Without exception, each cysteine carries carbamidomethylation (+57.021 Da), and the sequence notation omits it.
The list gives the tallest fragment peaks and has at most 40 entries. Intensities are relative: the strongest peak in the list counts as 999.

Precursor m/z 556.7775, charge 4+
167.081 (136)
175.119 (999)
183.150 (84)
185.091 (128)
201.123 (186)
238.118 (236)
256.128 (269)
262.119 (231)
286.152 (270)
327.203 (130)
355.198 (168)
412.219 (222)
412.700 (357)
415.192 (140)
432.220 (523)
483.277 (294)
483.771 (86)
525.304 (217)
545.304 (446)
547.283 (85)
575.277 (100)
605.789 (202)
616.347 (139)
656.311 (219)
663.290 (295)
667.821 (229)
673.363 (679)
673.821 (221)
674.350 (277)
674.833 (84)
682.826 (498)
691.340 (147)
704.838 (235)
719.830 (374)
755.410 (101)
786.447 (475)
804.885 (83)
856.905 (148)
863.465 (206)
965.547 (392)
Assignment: IPSAVGYQPTLASDLGALQER, carrying a calcium ion in place of two protons (+37.947 Da) at an undetermined site
Posterior probability: 90%
Precursor neutral mass: 2223.081 Da
Fragment annotation:
ion	m/z
y1 +R	175.119
y3 +QE	432.220
y4 +L	545.304
y5 +A	616.347
y6 +G	673.363
y7 +L	786.447
y11++	605.789
y12++ +T	656.311
y13++ +P	704.838
b6	525.304
y2-H2O	286.152
y3-NH3	415.192
a2	183.150
int. PS-H2O	167.081
int. PS	185.091
int. PSA-H2O	238.118
int. PSA	256.128
int. PSAV	355.198
int. PSAVG	412.219

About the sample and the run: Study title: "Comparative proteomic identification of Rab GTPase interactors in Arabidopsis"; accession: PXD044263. Organism(s): Arabidopsis thaliana. Sample conditions: strain: Col-0; material: roots; treatment: naphthyl acetic acid; dose: 5 µM; time: 3 days after treatment (17 days growth); medium: 0.3x Murashige and Skoog, 1% sucrose, liquid; extract: anti-GFP co-immunoprecipitation of crosslinked microsomes. Proteolysis was carried out with trypsin. Acquisition instrument: Q Exactive.